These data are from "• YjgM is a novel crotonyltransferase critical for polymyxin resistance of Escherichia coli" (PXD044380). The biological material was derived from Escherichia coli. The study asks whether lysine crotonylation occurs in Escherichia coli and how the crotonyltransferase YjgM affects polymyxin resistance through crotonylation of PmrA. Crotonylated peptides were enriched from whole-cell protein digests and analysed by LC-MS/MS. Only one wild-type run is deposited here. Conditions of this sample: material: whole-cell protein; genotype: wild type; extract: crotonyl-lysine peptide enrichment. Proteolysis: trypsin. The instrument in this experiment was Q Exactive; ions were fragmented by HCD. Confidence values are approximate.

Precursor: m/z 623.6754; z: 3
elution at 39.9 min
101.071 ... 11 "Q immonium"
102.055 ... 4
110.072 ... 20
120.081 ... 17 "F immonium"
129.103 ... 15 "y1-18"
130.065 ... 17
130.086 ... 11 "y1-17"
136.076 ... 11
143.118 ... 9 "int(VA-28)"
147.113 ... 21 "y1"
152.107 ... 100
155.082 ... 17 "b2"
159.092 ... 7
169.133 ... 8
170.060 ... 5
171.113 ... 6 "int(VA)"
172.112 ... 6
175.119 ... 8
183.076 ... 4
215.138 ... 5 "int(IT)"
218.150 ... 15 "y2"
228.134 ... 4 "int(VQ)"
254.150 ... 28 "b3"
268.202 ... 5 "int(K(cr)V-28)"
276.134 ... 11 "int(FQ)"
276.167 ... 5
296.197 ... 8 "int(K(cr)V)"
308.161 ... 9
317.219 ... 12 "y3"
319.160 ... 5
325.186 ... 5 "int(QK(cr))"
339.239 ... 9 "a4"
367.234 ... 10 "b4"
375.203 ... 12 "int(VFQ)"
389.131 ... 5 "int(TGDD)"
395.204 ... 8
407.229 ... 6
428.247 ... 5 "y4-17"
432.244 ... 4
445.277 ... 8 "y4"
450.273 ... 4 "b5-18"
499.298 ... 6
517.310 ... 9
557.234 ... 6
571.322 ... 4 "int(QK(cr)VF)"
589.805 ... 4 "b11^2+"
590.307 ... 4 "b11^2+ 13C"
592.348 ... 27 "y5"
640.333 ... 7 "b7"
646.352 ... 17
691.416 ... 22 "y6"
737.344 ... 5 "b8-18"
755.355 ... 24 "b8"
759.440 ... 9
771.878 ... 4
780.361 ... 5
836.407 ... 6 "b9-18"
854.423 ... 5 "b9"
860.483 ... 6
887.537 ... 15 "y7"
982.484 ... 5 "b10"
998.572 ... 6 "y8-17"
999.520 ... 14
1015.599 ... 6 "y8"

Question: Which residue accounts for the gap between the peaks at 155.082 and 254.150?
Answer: With a residue mass of 99.068, valine (V) matches the gap of 99.068.

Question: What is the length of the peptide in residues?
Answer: Length: 17 residues.

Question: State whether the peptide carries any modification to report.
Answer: The answer is yes: crotonylation on K11.

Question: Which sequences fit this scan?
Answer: PGVITGDDVQK(cr)VFQVAK
Estimated confidence: 0.90

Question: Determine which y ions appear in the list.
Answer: y1, y2, y3, y4, y5, y6, y7 and y8.

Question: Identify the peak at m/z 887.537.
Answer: That peak, m/z 887.537, is y7: the last 7 residues (KVFQVAK), charge 1+.

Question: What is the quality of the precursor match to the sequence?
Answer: The expected m/z is 623.6754, making the error 0.0 ppm.

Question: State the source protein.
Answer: Fructose-bisphosphate aldolase class 2 (fbaA, P0AB72), residues 10 to 26.